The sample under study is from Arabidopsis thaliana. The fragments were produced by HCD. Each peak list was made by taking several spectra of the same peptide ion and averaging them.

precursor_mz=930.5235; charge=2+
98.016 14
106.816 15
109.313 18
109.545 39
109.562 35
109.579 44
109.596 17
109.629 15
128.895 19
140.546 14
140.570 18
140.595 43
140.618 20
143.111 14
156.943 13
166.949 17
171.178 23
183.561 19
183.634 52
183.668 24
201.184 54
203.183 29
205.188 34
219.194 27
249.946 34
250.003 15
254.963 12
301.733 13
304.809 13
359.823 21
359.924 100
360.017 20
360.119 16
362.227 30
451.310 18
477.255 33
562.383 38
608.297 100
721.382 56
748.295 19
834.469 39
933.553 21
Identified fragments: 362.227 (b1); 451.310 (y1); 608.297 (b3); 721.382 (b4); 834.469 (b5); 933.553 (b6)
Ranked matches:
- [iTRAQ8plex]-GMDLLVAEFEK[iTRAQ8plex] (confident, 99%)
Modified residues: an iTRAQ 8-plex tag on the N-terminus and an iTRAQ 8-plex tag on K11
Elemental formula: C70[13C]14H138N18[15N]2O24S
Calculated mass: 1859.0324 Da
Backbone bonds with an ion: 6 of 10
Taxon: Arabidopsis thaliana